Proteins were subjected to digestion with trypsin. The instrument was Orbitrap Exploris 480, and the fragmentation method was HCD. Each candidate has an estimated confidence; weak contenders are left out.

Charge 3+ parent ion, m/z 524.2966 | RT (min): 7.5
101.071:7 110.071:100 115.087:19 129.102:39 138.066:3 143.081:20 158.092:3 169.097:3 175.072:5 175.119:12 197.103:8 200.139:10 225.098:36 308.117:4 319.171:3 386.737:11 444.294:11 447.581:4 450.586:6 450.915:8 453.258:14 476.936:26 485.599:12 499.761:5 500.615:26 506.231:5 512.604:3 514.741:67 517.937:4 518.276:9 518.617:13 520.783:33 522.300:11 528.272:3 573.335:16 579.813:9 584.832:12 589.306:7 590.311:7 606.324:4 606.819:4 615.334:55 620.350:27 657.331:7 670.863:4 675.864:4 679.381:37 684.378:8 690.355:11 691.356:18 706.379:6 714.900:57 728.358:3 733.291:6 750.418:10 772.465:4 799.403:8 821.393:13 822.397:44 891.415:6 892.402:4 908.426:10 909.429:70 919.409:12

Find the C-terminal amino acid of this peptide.
The residue is arginine (R).

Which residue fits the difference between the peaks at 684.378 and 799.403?
The gap comes to 115.025. The residue that fits is aspartate (D), residue mass 115.027.

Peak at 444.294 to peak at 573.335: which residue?
The distance between the peaks is 129.041, which fits the residue mass of glutamate (E), 129.043.

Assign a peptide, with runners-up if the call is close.
1) AAAKADRDAKEGVIR: near certain

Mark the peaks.
175.119 = y1 +R | 444.294 = y4 +GVI | 573.335 = y5 +E | 772.465 = y7 +AK | 386.737 = y7++ | 522.300 = y9++ +RD | 579.813 = y10++ +D | 615.334 = y11++ +A | 679.381 = y12++ +K | 453.258 = y12+++ | 714.900 = y13++ +A | 476.936 = y13+++ | 750.418 = y14++ +A | 500.615 = y14+++ | 143.081 = b2 +AA | 528.272 = b6 | 684.378 = b7 +R | 799.403 = b8 +D | 158.092 = y1-NH3 | 606.324 = y11-H2O++ | 606.819 = y11-NH3++ | 670.863 = y12-NH3++ | 706.379 = y13-NH3++ | 115.087 = a2 | 518.617 = precursor-NH3+++
Likely co-fragmented peptide: HSMTGNVSGR, charge 2, m/z 523.25; its peaks: 225.098 = b2 | 319.171 = y3 | 589.306 = y6 | 690.355 = y7 | 821.393 = y8 | 908.426 = y9